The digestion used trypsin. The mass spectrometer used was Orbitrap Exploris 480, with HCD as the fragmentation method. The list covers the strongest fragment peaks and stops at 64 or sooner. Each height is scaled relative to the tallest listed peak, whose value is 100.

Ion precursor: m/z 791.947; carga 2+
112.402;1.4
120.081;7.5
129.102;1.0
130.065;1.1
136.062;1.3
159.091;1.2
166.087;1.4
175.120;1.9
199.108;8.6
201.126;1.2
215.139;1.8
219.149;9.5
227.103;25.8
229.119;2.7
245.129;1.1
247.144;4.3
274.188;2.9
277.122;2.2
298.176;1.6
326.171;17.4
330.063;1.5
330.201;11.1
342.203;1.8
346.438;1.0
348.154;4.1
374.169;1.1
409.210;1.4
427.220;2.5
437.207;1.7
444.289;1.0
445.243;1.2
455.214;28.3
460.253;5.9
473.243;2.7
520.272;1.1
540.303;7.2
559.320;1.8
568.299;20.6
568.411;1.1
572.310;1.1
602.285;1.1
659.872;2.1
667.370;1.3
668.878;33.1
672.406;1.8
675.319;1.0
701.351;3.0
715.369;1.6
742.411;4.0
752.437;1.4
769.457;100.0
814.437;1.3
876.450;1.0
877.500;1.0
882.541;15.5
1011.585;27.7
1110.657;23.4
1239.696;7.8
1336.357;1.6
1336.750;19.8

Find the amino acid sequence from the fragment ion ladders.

The precursor at m/z 791.947 with charge 2+ has a neutral mass of 1581.879 Da.

y ladder, read from the C-terminal end, beginning with water plus a proton (19.018):
y1 175.120: +156.102 = R
y2 274.188: +99.068 = V
y(n) 460.253: +186.065 = possibly W, or A + D, or E + G (order not shown)
y(n) 559.320: +99.067 = V
y(n) 672.406: +113.086 = L/I
y(n) 769.457: +97.051 = P
y(n) 882.541: +113.084 = L/I
y(n) 1011.585: +129.044 = E
y(n) 1110.657: +99.072 = V
y(n) 1239.696: +129.039 = E
y(n) 1336.750: +97.054 = P
From the final y ion to the full peptide (MH+): 246.14 = possibly F + V (order not shown)

b ions, from the N-terminus, starting at a proton (1.007):
b2 247.144: +246.137 = possibly F + V (order not shown)
b4 473.243: +226.099 = possibly E + P (order not shown)
b5 572.310: +99.067 = V
b6 701.351: +129.041 = E
b7 814.437: +113.086 = L/I

What the steps support is {246.137}PEVELPLV{186.065}VR; they leave the rest open. Each L may be isoleucine.

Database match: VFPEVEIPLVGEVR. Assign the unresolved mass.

VF weighs 246.137, for the gap of 246.137.
GE weighs 186.064, for the gap of 186.065.
The whole peptide comes to 1581.877 Da, against 1581.879 measured.

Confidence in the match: very strong, 99%
Interpreted peaks: 175.120 (y1 +R), 274.188 (y2 +V), 460.253 (y4 +GE), 559.320 (y5 +V), 672.406 (y6 +L), 769.457 (y7 +P), 882.541 (y8 +I), 1011.585 (y9 +E), 1110.657 (y10 +V), 1239.696 (y11 +E), 1336.750 (y12 +P), 668.878 (y12++), 742.411 (y13++ +F), 247.144 (b2 +VF), 473.243 (b4 +PE), 572.310 (b5 +V), 701.351 (b6 +E), 814.437 (b7 +I), 752.437 (y7-NH3), 659.872 (y12-H2O++), 219.149 (a2), 445.243 (a4), 199.108 (PE-CO internal), 201.126 (EV-CO internal), 227.103 (PE internal), 229.119 (EV internal), 245.129 (FP internal), 326.171 (PEV internal), 342.203 (VEI internal), 374.169 (FPE internal), 455.214 (PEVE internal), 568.299 (PEVEI internal), 120.081 (immonium F)